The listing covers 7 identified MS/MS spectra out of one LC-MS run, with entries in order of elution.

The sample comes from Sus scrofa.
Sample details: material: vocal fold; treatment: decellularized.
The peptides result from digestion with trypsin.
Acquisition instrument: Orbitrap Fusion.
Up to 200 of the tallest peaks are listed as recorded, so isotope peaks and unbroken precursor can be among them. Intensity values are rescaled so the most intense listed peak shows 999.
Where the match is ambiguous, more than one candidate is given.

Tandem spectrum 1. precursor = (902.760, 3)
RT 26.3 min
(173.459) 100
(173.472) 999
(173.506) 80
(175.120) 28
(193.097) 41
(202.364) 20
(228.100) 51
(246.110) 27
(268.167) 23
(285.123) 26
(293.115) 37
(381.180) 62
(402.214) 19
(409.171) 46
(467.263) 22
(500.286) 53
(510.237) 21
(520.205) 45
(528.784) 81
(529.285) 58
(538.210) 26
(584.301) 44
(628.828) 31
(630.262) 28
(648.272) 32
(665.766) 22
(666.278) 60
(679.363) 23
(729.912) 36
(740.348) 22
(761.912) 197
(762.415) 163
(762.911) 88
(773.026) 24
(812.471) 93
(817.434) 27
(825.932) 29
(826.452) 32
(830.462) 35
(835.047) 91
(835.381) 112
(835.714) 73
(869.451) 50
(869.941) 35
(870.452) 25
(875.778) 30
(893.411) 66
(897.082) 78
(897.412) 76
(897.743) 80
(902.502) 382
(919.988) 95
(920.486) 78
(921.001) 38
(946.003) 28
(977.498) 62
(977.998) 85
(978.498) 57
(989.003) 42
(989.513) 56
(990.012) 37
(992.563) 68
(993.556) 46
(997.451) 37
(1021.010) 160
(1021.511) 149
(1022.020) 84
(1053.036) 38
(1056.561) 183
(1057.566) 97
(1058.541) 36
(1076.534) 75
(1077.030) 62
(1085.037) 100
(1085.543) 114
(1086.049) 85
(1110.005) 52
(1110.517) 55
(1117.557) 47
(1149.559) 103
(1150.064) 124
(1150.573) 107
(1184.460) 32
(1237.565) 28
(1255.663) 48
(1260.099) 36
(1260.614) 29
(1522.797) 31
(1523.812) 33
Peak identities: 175.120 is y1 +R, 500.286 is y4 +PVE, 812.471 is y7 +PSK, 1056.561 is y9 +PM(+15.99), 528.784 is y9++, 1255.663 is y11 +AQ, 1522.797 is y14 +PAV, 761.912 is y14++, 825.932 is y15++ +Q, 869.451 is y16++ +S, 919.988 is y17++ +T, 977.498 is y18++ +D, 1021.010 is y19++ +S, 1085.037 is y20++ +Q, 1149.559 is y21++ +E, 246.110 is b3 +TSG, 409.171 is b4 +Y, 538.210 is b5 +E, 666.278 is b6 +Q, 1184.460 is b11, 992.563 is y9-CH4SO, 584.301 is y10-NH3++, 729.912 is y14-CH4SO++, 817.434 is y15-NH3++, 1053.036 is y20-CH4SO++, 1076.534 is y20-NH3++, 1117.557 is y21-CH4SO++, 228.100 is b3-H2O, 520.205 is b5-H2O, 648.272 is b6-H2O, 381.180 is a4, 897.082 is p-NH3+++, 268.167 is PAV internal, 293.115 is YE internal, 467.263 is PAVAQ internal, 529.285 is y9++ 13C, 762.415 is y14++ 13C, 762.911 is y14++ 13C2, 897.412 is p-NH3+++ 13C, 897.743 is p-NH3+++ 13C2, 920.486 is y17++ 13C, 977.998 is y18++ 13C, 978.498 is y18++ 13C2, 1021.511 is y19++ 13C, 1022.020 is y19++ 13C2, 1057.566 is y9 13C, 1077.030 is y20-NH3++ 13C, 1085.543 is y20++ 13C, 1086.049 is y20++ 13C2, 1150.064 is y21++ 13C, 1150.573 is y21++ 13C2, 1523.812 is y14 13C
Candidate peptides:
1. TSGYEQSDTSQPAVAQPM(+15.99)PSKPVER, almost certain, 99%

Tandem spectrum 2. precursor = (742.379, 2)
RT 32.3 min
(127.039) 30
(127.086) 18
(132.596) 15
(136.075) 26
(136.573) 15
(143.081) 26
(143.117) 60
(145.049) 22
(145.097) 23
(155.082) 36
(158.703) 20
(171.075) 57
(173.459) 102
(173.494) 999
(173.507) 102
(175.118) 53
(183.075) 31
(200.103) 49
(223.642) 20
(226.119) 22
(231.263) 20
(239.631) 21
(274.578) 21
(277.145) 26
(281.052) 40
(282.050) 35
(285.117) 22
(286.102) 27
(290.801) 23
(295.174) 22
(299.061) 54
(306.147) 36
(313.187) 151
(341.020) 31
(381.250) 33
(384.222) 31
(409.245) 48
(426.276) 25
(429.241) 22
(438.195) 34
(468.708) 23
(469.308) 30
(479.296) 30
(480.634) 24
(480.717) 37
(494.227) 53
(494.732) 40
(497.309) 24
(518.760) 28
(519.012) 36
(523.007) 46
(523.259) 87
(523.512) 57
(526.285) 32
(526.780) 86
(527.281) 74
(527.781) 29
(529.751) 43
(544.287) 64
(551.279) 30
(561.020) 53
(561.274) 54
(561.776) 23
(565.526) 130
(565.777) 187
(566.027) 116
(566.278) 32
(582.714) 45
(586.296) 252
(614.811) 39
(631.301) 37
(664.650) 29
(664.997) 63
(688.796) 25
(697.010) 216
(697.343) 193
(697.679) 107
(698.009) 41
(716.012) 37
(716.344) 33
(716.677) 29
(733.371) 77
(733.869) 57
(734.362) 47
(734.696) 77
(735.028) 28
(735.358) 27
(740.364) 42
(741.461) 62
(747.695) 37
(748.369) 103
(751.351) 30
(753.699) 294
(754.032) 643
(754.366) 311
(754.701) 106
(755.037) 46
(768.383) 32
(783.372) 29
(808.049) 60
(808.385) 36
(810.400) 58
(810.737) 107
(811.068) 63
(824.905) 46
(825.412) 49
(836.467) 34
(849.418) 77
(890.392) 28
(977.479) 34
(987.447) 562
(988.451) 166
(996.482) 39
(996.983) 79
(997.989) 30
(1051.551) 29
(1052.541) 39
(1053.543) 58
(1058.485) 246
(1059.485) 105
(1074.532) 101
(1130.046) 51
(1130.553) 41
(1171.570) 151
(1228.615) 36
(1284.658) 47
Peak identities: 175.118 is y1 +R, 890.392 is y8, 987.447 is y9 +P, 494.227 is y9++, 1058.485 is y10 +A, 529.751 is y10++, 1171.570 is y11 +I, 586.296 is y11++, 1284.658 is y12 +L, 200.103 is b2 +QA, 313.187 is b3 +L, 426.276 is b4 +I, 497.309 is b5 +A, 183.075 is b2-NH3, 295.174 is b3-H2O, 409.245 is b4-NH3, 479.296 is b5-H2O, 733.371 is p-H2O++, 226.119 is APG internal, 494.732 is y9++ 13C, 733.869 is p-H2O++ 13C, 988.451 is y9 13C, 1059.485 is y10 13C
Candidate peptides:
1. QALIAPGDAESQQR, highly likely, 90%

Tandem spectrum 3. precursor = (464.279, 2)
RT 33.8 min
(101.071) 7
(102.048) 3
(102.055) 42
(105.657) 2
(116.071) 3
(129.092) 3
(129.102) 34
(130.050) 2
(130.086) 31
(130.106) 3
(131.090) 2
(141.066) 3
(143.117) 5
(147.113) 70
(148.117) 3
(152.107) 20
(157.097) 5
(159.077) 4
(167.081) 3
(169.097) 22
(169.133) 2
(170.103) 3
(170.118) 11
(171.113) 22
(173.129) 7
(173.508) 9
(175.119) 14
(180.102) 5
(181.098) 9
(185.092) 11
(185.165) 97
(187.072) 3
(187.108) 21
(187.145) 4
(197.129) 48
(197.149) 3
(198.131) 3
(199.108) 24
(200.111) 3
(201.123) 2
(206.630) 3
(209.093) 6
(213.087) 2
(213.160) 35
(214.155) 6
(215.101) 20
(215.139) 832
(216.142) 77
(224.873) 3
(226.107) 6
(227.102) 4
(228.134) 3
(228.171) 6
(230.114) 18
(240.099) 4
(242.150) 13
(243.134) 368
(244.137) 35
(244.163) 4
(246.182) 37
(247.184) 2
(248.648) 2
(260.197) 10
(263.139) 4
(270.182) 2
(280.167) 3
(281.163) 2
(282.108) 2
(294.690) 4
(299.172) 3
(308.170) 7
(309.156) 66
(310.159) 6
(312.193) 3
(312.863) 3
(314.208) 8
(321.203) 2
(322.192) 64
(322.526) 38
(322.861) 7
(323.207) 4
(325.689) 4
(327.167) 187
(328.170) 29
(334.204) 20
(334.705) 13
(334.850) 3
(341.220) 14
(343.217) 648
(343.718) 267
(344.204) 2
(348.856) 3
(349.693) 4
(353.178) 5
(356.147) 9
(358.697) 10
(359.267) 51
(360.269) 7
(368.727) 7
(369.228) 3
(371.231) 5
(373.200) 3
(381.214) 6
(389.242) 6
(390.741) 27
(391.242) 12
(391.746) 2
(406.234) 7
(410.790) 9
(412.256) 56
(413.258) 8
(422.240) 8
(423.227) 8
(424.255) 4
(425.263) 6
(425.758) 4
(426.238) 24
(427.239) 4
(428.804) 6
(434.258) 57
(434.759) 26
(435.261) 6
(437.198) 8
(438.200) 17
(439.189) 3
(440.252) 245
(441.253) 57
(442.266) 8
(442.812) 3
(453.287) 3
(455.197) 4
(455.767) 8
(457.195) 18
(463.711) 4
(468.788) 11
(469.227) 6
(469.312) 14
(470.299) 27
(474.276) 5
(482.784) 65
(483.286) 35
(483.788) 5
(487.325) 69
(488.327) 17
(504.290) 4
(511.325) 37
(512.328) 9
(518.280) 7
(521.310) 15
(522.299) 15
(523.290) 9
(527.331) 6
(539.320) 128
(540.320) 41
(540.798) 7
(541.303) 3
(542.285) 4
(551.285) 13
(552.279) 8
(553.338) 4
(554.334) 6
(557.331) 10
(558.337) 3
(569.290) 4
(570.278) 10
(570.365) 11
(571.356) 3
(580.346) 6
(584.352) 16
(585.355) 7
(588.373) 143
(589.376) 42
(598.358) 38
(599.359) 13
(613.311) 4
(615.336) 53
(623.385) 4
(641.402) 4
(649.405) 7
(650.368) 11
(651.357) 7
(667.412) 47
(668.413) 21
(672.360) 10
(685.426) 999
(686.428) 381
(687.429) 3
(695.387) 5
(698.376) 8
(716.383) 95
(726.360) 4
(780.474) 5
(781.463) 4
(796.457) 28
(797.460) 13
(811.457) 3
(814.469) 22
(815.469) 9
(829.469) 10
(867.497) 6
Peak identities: 147.113 is y1 +K, 246.182 is y2 +V, 359.267 is y3 +I, 487.325 is y4 +Q, 244.163 is y4++, 588.373 is y5 +T, 294.690 is y5++, 685.426 is y6 +P, 343.217 is y6++, 814.469 is y7 +E, 243.134 is b2 +LE, 569.290 is b5 +PTQ, 129.102 is y1-H2O, 130.086 is y1-NH3, 228.171 is y2-H2O, 469.312 is y4-H2O, 470.299 is y4-NH3, 570.365 is y5-H2O, 667.412 is y6-H2O, 796.457 is y7-H2O, 423.227 is b4-H2O, 551.285 is b5-H2O, 215.139 is a2, 312.193 is a3, 541.303 is a5, 455.767 is p-NH3++, 171.113 is PT-CO internal, 181.098 is PT-H2O internal, 199.108 is PT internal, 209.093 is EP-H2O internal, 214.155 is QI-CO internal, 227.102 is EP internal, 230.114 is TQ internal, 242.150 is QI internal, 309.156 is PTQ-H2O internal, 327.167 is PTQ internal, 341.220 is QIV internal, 440.252 is PTQI internal, 442.266 is TQIV internal, 539.320 is PTQIV internal, 101.071 is imm. Q, 102.055 is imm. E, 130.106 is y1-H2O 13C, 131.090 is y1-NH3 13C, 148.117 is y1 13C, 200.111 is PT internal 13C, 216.142 is a2 13C, 244.137 is b2 13C, 247.184 is y2 13C, 310.159 is PTQ-H2O internal 13C, 328.170 is PTQ internal 13C, 343.718 is y6++ 13C, 360.269 is y3 13C, 441.253 is PTQI internal 13C, 488.327 is y4 13C, 540.320 is PTQIV internal 13C, 589.376 is y5 13C, 668.413 is y6-H2O 13C, 686.428 is y6 13C, 687.429 is y6 13C2, 797.460 is y7-H2O 13C, 815.469 is y7 13C
Candidate peptides:
1. LEPTQIVK, almost certain, 99%
Apparently also in the isolation window: VITPEEIK (2+), giving 213.160 is b2, 260.197 is y2, 314.208 is b3, 389.242 is y3, 518.280 is y4, 615.336 is y5, 716.383 is y6, 829.469 is y7

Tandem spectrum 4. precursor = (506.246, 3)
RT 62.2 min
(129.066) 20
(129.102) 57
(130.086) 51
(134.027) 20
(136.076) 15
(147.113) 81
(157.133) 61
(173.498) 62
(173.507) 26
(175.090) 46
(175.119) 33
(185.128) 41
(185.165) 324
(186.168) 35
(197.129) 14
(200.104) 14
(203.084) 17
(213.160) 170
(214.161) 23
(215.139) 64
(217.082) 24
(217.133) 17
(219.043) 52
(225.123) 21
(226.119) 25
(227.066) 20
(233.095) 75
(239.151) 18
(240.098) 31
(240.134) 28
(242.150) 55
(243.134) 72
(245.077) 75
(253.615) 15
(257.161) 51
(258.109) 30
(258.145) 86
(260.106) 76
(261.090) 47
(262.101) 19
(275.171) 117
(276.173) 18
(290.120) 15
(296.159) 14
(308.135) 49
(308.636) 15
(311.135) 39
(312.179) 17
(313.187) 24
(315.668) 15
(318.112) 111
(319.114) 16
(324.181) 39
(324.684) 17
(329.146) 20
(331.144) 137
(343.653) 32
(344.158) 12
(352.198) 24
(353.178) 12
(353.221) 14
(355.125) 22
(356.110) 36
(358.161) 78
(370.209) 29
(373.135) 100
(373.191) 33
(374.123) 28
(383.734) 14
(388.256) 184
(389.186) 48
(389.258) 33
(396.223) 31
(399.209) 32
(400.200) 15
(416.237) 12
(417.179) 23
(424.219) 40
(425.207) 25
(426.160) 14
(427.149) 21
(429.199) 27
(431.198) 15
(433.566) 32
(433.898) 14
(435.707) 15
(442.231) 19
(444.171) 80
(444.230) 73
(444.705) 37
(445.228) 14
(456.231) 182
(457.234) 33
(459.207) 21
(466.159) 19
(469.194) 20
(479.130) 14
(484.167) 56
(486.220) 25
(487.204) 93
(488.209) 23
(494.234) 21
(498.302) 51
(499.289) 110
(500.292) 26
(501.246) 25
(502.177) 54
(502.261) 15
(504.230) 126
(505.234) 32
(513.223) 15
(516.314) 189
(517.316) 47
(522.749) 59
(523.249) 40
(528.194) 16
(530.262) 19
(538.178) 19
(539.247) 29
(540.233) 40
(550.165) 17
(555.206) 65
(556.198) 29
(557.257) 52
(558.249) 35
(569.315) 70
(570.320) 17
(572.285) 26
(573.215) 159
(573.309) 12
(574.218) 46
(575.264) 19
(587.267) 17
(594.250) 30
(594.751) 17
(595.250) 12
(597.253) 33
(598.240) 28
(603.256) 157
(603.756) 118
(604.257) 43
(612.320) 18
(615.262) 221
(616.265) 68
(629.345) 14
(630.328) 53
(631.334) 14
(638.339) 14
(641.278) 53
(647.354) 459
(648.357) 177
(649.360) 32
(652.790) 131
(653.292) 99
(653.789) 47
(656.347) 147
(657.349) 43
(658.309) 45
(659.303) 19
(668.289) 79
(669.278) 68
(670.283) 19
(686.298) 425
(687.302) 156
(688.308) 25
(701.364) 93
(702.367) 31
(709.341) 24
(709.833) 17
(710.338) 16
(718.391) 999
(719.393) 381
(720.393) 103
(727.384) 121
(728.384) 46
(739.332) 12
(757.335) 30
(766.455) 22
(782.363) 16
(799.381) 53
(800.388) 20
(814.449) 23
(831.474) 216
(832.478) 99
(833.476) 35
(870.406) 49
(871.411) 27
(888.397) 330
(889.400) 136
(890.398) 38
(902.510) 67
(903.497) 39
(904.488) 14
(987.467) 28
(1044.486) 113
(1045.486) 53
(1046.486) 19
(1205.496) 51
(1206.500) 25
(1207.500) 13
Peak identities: 175.119 is y1 +R, 312.179 is y2 +H, 399.209 is y3 +S, 456.231 is y4 +G, 569.315 is y5 +L, 656.347 is y6 +S, 727.384 is y7 +A, 888.397 is y8 +C(+58.01), 444.705 is y8++, 987.467 is y9 +V, 494.234 is y9++, 1044.486 is y10 +G, 522.749 is y10++, 1205.496 is y11 +C(+58.01), 603.256 is y11++, 652.790 is y12++ +V, 213.160 is b2 +VL, 530.262 is b5 +VC(+58.01)G, 638.339 is y6-H2O, 594.250 is y11-H2O++, 185.165 is a2, 240.134 is SLG-H2O internal, 258.145 is SLG internal, 318.112 is VC(+58.01)G internal, 417.179 is VC(+58.01)GV internal, 431.198 is LVC(+58.01)G internal, 479.130 is C(+58.01)GVC(+58.01) internal, 186.168 is a2 13C, 214.161 is b2 13C, 319.114 is VC(+58.01)G internal 13C, 457.234 is y4 13C, 523.249 is y10++ 13C, 570.320 is y5 13C, 594.751 is y11-H2O++ 13C, 595.250 is y11-H2O++ 13C2, 603.756 is y11++ 13C, 604.257 is y11++ 13C2, 653.292 is y12++ 13C, 653.789 is y12++ 13C2, 657.349 is y6 13C, 728.384 is y7 13C, 889.400 is y8 13C, 890.398 is y8 13C2, 1045.486 is y10 13C, 1046.486 is y10 13C2, 1206.500 is y11 13C, 1207.500 is y11 13C2
Candidate peptides:
1. VLVC(+58.01)GVC(+58.01)ASLGSHR, almost certain, 99%
Apparently also in the isolation window: IEDEQALAMQLQK (3+), giving 147.113 is y1, 243.134 is b2, 275.171 is y2, 358.161 is b3, 388.256 is y3, 487.204 is b4, 516.314 is y4, 615.262 is b5, 647.354 is y5, 686.298 is b6, 718.391 is y6, 799.381 is b7, 831.474 is y7, 902.510 is y8

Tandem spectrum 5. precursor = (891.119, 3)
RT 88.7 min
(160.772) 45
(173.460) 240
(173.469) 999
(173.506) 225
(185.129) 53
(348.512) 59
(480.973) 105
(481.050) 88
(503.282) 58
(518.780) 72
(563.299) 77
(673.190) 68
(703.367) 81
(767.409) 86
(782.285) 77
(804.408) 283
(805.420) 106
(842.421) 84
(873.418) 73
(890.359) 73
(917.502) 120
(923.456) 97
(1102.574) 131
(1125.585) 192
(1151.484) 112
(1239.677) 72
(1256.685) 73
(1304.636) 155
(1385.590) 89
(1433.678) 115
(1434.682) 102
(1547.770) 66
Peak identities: 503.282 is y5, 703.367 is y7 +AE, 804.408 is y8 +T, 917.502 is y9 +I, 1102.574 is y11 +GQ, 1304.636 is y13 +DS, 1433.678 is y14 +E, 767.409 is b8, 1125.585 is b12, 563.299 is b12++, 923.456 is b10-H2O, 518.780 is b11-H2O++, 1434.682 is y14 13C
Candidate peptides:
1. GASHSLTISSLALEDSGQITAEAEGVK, highly likely, 90%

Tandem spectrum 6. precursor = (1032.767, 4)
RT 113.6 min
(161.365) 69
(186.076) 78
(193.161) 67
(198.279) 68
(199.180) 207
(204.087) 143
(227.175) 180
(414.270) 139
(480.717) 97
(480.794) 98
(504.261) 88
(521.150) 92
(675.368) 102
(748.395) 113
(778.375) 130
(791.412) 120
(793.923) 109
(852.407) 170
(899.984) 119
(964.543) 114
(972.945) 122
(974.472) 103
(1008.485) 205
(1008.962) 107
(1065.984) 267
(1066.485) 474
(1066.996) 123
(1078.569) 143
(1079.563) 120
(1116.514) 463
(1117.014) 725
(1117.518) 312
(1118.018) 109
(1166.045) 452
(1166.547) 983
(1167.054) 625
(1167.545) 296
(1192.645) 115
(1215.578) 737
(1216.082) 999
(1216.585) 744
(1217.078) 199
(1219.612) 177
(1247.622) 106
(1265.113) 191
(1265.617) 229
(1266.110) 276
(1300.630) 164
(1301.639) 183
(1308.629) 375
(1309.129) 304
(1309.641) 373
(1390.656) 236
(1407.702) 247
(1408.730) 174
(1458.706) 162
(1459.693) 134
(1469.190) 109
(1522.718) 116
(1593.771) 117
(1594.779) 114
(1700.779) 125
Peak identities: 504.261 is y4, 1300.630 is y11, 1458.706 is y13 +SA, 972.945 is y17++, 1008.485 is y18++ +A, 1065.984 is y19++ +D, 1116.514 is y20++ +T, 1166.045 is y21++ +V, 1215.578 is y22++ +V, 1265.113 is y23++ +V, 1308.629 is y24++ +S, 1469.190 is y27++ +GTY, 227.175 is b2 +II, 1078.569 is b10, 675.368 is b13++ +LGT, 748.395 is b14-NH3++, 791.412 is b15-H2O++, 199.180 is a2, 1066.485 is y19++ 13C, 1066.996 is y19++ 13C2, 1079.563 is b10 13C, 1117.014 is y20++ 13C, 1117.518 is y20++ 13C2, 1118.018 is y20++ 13C3, 1166.547 is y21++ 13C, 1167.054 is y21++ 13C2, 1216.082 is y22++ 13C, 1216.585 is y22++ 13C2, 1217.078 is y22++ 13C3, 1265.617 is y23++ 13C, 1266.110 is y23++ 13C2, 1301.639 is y11 13C, 1309.129 is y24++ 13C, 1309.641 is y24++ 13C2
Candidate peptides:
1. IILKDPGPEDLGTYSVVVTDADEEISASHTLTQEELDK, highly likely, 90%

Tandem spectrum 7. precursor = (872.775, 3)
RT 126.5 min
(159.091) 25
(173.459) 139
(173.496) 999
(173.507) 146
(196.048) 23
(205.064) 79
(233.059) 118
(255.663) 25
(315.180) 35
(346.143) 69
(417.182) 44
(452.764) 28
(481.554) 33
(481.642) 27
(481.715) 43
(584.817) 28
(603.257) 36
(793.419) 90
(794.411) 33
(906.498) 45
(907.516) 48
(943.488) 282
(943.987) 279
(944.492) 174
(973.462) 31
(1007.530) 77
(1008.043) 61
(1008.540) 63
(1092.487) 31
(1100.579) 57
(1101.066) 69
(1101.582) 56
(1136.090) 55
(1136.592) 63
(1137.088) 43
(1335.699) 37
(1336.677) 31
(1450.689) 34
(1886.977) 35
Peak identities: 793.419 is y6, 906.498 is y7 +I, 1335.699 is y12, 1450.689 is y13 +D, 943.488 is y17++, 1007.530 is y18++ +K, 1100.579 is y19++ +W, 1136.090 is y20++ +A, 233.059 is b2 +C(+58.01)A, 346.143 is b3 +L, 417.182 is b4 +A, 603.257 is b5 +W, 205.064 is a2, 159.091 is imm. W, 943.987 is y17++ 13C, 944.492 is y17++ 13C2, 1136.592 is y20++ 13C, 1137.088 is y20++ 13C2
Candidate peptides:
1. C(+58.01)ALAWKPPLQDGGSDIINYIVER, highly likely, 90%